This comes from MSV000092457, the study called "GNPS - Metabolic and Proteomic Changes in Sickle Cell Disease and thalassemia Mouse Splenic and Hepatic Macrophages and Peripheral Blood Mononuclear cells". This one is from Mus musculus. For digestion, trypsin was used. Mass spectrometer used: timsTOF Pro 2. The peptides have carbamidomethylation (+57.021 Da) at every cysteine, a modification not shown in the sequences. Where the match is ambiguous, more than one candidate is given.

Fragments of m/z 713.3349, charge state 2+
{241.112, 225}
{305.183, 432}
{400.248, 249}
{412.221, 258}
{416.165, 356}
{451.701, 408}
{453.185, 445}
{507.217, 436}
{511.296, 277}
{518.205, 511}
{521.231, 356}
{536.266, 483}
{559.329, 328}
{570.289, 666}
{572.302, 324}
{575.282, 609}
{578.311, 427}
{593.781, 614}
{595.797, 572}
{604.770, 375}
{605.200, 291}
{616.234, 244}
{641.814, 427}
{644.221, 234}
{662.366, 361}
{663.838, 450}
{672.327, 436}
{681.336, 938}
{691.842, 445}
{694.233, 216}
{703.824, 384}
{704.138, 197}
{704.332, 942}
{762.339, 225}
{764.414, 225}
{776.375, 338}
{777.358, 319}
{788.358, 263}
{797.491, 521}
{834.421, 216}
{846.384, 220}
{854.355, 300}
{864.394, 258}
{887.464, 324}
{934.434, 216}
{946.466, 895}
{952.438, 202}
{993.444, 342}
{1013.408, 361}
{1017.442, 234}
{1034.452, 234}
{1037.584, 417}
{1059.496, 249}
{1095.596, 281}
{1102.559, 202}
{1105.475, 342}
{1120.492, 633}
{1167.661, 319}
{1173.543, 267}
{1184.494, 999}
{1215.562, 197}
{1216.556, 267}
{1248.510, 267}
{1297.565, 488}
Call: KLGEM(+15.99)W(+15.99)SEQSAK - 90%
Modified residues: oxidation on M5 and oxidation on W6
Calculated mass: 1424.6606 Da
Precursor error: -3.7 ppm
Explained intensity: 29%
Cleavages seen: 8 of 11
Neutral mass: 1424.655 Da
Order not shown by the fragments: G3-M5, A11-K12
What each peak is: y3 (305.183); b5 (575.282); b10++ (604.770); precursor-CH4SO++ (681.336); precursor-H2O++ (704.332); b6 (777.358); b7-H2O (846.384); b7 (864.394); y8-CH4SO (934.434); b8 (993.444); y10-CH4SO (1120.492); y10 (1184.494); b11-CH4SO (1215.562); b11-CH4SO iso1 (1216.556); y11 (1297.565)